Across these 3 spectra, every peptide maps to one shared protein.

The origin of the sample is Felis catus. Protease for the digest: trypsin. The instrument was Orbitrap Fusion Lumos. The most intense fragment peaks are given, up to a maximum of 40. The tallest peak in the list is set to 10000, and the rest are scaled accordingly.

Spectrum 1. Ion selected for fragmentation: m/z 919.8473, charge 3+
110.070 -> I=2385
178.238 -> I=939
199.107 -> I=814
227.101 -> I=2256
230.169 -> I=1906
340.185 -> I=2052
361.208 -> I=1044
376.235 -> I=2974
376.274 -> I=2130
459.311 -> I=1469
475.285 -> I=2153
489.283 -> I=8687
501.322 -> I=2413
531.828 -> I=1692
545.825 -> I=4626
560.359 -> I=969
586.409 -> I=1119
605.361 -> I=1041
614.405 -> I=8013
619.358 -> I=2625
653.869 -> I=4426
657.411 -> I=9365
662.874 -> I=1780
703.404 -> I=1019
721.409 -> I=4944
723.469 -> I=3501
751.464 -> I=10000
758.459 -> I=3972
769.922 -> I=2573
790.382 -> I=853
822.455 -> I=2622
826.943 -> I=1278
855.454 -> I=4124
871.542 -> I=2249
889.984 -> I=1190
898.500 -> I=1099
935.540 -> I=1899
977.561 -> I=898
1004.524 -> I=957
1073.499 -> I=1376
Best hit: [+229.1629]-GITLHPELFSVDNGLLTPTM[+15.9949]K[+229.1629]
Match confidence: very high
Fragment assignments:
- immonium H, 110.070
- TP internal, 199.107
- PE internal, 227.101
- intact tag, 230.169
- PEL internal, 340.185
- y4^2, 361.208
- b5^2, 376.235
- y1, 376.274
- y2-CH4SO, 459.311
- b7^2, 489.283
- b3, 501.322
- b8^2, 545.825
- y3-CH4SO, 560.359
- a4, 586.409
- b4, 614.405
- b9^2, 619.358
- b10-H2O^2, 653.869
- y4-CH4SO, 657.411
- b10^2, 662.874
- y4-H2O, 703.404
- y4, 721.409
- a5, 723.469
- b5, 751.464
- y5-CH4SO, 758.459
- b12^2, 769.922
- y5, 822.455
- b13^2, 826.943
- b14^2, 855.454
- y6-CH4SO, 871.542
- y6, 935.540
- b7, 977.561

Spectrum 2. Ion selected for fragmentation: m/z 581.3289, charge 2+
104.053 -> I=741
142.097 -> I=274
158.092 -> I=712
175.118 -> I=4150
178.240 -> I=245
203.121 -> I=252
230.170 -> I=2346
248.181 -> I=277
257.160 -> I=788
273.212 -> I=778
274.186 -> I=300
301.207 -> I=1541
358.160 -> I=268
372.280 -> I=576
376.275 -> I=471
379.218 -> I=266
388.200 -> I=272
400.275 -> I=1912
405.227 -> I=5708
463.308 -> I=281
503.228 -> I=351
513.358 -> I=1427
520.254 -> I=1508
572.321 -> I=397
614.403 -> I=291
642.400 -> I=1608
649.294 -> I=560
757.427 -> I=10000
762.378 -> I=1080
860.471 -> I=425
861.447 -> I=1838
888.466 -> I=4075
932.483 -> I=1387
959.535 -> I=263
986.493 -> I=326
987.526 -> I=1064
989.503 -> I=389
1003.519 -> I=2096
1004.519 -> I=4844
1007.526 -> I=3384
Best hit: [+229.1629]-AVLEDMVR
Match confidence: very high
Fragment assignments:
- immonium M, 104.053
- y1-NH3, 158.092
- y1, 175.118
- intact tag, 230.170
- y2-NH3, 257.160
- a1, 273.212
- y2, 274.186
- b1, 301.207
- LED internal, 358.160
- a2, 372.280
- y3-NH3, 388.200
- b2, 400.275
- y3, 405.227
- y4-NH3, 503.228
- b3, 513.358
- y4, 520.254
- prec-H2O^2, 572.321
- a4, 614.403
- b4, 642.400
- y5, 649.294
- b5, 757.427
- y6, 762.378
- a6, 860.471
- y7, 861.447
- b6, 888.466
- a7, 959.535
- b7, 987.526

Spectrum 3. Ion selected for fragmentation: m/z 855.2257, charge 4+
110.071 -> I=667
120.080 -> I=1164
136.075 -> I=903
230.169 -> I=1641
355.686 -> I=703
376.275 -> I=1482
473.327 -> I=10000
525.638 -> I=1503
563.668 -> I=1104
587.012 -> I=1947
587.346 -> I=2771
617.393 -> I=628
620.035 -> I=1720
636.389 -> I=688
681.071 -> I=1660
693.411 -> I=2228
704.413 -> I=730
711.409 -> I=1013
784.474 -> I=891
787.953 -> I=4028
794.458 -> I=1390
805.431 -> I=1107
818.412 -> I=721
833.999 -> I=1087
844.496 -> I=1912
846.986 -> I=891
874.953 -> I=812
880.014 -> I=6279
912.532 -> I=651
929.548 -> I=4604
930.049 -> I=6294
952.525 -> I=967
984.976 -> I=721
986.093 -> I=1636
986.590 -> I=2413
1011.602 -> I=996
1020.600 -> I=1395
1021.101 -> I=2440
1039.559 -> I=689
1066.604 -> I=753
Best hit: [+229.1629]-QRPK[+229.1629]PPAPEDLAVIC[+57.0215]FTSGTTGYPK[+229.1629]
Match confidence: very high
Fragment assignments:
- immonium F, 120.080
- immonium Y, 136.075
- intact tag, 230.169
- y1, 376.275
- y2, 473.327
- b10^3, 525.638
- b12^3, 587.012
- b12^3+i, 587.346
- b7^2, 617.393
- b13^3, 620.035
- y3, 636.389
- y4, 693.411
- b10^2, 787.953
- y5, 794.458
- b11^2, 844.496
- b12^2, 880.014
- b13^2, 929.548
- b13^2+i, 930.049
- y7, 952.525
- b14^2, 986.093
- b14^2+i, 986.590
- y8, 1039.559

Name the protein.
Long-chain-fatty-acid--CoA ligase (ACSL1, A0ABI7X0R7).

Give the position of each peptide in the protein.
QRPKPPAPEDLAVICFTSGTTGYPK (260-284), AVLEDMVR (659-666), GITLHPELFSVDNGLLTPTMK (681-701).

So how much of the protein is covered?
They account for 54 of the protein's 724 residues (7%).